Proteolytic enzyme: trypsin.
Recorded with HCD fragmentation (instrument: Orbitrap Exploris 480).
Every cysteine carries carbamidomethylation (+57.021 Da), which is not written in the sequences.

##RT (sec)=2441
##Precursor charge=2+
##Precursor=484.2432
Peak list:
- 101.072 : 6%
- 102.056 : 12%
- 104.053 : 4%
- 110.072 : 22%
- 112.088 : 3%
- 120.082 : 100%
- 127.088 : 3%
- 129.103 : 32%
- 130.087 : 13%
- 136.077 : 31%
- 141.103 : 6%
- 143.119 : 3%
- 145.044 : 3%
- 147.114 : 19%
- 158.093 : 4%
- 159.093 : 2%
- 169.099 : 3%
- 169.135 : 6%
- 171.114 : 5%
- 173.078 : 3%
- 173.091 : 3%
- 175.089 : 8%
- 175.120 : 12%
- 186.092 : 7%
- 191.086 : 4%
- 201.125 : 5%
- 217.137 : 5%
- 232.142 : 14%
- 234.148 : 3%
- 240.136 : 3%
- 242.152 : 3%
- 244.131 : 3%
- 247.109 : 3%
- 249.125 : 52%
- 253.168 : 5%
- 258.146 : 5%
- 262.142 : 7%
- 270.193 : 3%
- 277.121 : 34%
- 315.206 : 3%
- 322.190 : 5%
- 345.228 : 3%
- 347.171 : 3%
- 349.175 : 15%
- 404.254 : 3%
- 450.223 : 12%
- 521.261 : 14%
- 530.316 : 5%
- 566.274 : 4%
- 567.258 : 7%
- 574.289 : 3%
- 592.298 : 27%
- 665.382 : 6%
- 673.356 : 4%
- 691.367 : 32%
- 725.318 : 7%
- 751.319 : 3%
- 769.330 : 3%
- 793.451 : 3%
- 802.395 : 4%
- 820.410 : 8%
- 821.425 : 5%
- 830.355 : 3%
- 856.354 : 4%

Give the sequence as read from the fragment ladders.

The neutral mass of the precursor (m/z 484.2432, 2+) is 966.472 Da.

y series, C-terminal residue first, counted from water plus a proton (19.018):
y1 147.114: +128.096 = K
y2 262.142: +115.028 = D
y3 349.175: +87.033 = S
y4 450.223: +101.048 = T
y5 521.261: +71.038 = A
y6 592.298: +71.037 = A
y7 691.367: +99.069 = V
y8 820.410: +129.043 = E
From the final y ion to the full peptide (MH+): 147.07 = F

With a calculated mass of 966.466 Da, FEVAATSDK is the matched peptide.

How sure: high, 99%
Labelled peaks: 102.056 immonium E, 120.082 immonium F, 129.103 y1-H2O+, 130.087 y1-NH3+, 143.119 int(VA-CO), 147.114 y1+, 171.114 int(VA), 242.152 int(VAA), 244.131 y2-H2O+, 249.125 a2+, 262.142 y2+, 277.121 b2+, 349.175 y3+, 450.223 y4+, 521.261 y5+, 574.289 y6-H2O+, 592.298 y6+, 673.356 y7-H2O+, 691.367 y7+, 802.395 y8-H2O+, 820.410 y8+